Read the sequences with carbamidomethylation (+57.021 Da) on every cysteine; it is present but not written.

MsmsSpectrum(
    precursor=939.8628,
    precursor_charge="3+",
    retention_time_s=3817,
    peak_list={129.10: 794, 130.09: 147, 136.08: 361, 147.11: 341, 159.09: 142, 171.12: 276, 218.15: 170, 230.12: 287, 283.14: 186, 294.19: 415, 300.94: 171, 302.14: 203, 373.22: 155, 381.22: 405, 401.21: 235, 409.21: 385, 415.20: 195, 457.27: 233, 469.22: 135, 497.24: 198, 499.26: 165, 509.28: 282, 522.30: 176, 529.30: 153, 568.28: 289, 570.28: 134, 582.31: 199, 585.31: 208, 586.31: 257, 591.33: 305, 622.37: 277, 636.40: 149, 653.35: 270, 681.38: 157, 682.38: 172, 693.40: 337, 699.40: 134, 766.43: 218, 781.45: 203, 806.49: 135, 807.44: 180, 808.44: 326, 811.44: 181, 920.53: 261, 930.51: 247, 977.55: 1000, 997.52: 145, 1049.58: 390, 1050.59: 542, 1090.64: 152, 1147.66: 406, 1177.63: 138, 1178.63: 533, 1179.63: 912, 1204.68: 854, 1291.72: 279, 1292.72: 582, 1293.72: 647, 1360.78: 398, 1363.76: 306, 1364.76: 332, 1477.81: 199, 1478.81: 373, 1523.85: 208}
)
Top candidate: VSDVKPGQWLAIYGVGGLGNLALQYAK (high)
PTMs: none | Monoisotopic mass: 2816.5225 Da | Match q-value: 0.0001 | Order not shown by the fragments: V1-D3, K5-Q8, L10-A11, G14-V15
Peak labels: y1 = 147.11; y2 = 218.15; y3 = 381.22; y4 = 509.28; y5 = 622.37; y6 = 693.40; y7 = 806.49; y8 = 920.53; y9 = 977.55; y10 = 1090.64; y11 = 1147.66; y12 = 1204.68; y14 = 1360.78; y15 = 1523.85; b3 = 302.14; b4 = 401.21; b8 = 811.44; b9 = 997.52; b11^2 = 591.33; y1-H2O = 129.10; y1-NH3 = 130.09; b25-H2O^2 = 1291.72; a4 = 373.22; int. PGQ = 283.14; int. PGQWL = 582.31; int. PGQWLA = 653.35; Y immonium = 136.08; W immonium = 159.09

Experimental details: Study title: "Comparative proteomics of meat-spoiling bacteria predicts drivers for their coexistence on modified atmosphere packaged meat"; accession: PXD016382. Recorded for this sample: material: bacterial cells; medium: meat simulation medium; time: exponential growth phase. Enzymatic digestion was performed using trypsin. The instrument in this experiment was Q Exactive HF-X; ions were fragmented by HCD.